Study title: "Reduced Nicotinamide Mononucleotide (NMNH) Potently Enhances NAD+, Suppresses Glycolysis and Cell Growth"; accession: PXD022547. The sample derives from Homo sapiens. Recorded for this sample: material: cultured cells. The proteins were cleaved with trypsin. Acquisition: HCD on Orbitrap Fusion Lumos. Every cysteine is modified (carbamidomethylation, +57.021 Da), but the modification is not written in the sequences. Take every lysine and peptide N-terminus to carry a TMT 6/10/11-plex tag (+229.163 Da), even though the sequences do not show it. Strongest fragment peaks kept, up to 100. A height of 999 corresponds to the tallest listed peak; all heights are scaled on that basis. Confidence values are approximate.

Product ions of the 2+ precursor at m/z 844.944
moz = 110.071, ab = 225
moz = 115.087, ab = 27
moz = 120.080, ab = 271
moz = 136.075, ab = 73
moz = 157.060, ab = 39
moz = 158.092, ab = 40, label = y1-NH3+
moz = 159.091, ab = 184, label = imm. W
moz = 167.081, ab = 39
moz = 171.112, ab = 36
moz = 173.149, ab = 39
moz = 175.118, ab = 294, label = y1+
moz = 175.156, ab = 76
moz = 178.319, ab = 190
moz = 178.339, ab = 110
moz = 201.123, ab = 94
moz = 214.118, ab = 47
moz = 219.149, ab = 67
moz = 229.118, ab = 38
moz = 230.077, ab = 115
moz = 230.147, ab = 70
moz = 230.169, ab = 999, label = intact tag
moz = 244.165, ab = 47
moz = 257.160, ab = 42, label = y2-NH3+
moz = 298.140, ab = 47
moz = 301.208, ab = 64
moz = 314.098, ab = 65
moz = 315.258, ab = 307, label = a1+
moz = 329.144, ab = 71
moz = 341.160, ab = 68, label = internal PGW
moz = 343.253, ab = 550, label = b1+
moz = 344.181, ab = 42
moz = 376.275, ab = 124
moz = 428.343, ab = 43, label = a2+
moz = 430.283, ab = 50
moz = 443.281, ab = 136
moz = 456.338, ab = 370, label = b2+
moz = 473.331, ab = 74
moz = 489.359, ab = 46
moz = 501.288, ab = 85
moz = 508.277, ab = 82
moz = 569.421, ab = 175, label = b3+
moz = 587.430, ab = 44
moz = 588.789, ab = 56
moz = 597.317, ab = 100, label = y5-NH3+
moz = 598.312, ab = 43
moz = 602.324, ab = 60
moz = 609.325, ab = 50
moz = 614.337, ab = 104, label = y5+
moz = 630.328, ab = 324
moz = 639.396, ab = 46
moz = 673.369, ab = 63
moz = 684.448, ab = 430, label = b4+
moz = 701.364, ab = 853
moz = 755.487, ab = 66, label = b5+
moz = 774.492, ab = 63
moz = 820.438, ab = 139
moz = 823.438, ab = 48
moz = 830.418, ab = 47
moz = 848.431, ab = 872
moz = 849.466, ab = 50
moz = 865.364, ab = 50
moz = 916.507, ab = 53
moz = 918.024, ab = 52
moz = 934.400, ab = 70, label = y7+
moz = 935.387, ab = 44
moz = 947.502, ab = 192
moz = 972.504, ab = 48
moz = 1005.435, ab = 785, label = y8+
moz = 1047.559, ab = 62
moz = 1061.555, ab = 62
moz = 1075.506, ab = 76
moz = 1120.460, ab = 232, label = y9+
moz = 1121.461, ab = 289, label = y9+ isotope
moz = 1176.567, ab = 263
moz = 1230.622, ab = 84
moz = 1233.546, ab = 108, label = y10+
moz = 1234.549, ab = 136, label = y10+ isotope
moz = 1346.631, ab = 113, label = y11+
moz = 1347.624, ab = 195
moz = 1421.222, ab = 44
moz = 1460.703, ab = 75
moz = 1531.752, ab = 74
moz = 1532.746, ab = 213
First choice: ILLN(+0.98)ACCPGWVR, 0.99
Mods: deamidation on N4
Chemical formula: C72[13C]4H122N19[15N]O19S2
Matched intensity: 45%
Bonds covered: 7 of 11
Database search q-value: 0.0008
Protein's organism: Homo sapiens